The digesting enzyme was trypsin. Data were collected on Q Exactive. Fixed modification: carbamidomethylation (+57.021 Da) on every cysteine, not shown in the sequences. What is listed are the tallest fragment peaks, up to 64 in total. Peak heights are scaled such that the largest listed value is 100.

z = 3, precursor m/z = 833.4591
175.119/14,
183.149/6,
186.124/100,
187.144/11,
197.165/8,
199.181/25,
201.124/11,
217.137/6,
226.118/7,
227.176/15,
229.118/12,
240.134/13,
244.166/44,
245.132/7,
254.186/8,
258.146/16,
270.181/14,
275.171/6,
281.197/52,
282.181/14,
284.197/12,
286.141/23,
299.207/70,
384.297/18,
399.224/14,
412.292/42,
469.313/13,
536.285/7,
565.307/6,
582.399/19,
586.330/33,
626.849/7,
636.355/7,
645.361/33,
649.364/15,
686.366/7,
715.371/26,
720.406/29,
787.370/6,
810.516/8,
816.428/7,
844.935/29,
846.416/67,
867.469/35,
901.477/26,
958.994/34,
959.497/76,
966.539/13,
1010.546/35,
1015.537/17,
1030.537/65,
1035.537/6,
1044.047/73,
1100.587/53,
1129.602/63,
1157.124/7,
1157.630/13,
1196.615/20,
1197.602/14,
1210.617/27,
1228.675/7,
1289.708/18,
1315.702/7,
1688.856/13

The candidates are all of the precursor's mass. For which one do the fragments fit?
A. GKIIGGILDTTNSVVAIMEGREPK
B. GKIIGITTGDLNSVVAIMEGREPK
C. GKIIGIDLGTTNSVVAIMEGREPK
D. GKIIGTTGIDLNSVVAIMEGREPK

C, i.e. GKIIGIDLGTTNSVVAIMEGREPK. Per candidate, the matched b and y ions number 19 for A, 20 for B, 25 for C and 18 for D.

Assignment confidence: 99%
Annotation: 244.166 is y2, 586.330 is y5, 715.371 is y6, 846.416 is y7, 959.497 is y8, 1030.537 is y9, 1129.602 is y10, 565.307 is y10++, 1228.675 is y11, 1315.702 is y12, 816.428 is y15++, 1688.856 is y16, 844.935 is y16++, 901.477 is y17++, 958.994 is y18++, 1015.537 is y19++, 1044.047 is y20++, 1100.587 is y21++, 1157.124 is y22++, 186.124 is b2, 299.207 is b3, 412.292 is b4, 469.313 is b5, 582.399 is b6, 810.516 is b8, 1035.537 is y20-NH3++, 281.197 is b3-H2O, 282.181 is b3-NH3, 626.849 is b13-H2O++, 384.297 is a4, 199.181 is int II-CO, 201.124 is int ID-CO, 217.137 is int IM-CO, 227.176 is int II, 229.118 is int ID, 245.132 is int IM, 270.181 is int VVA, 284.197 is int IIG, 286.141 is int GID, 399.224 is int IGID, 1157.630 is y22++ isotope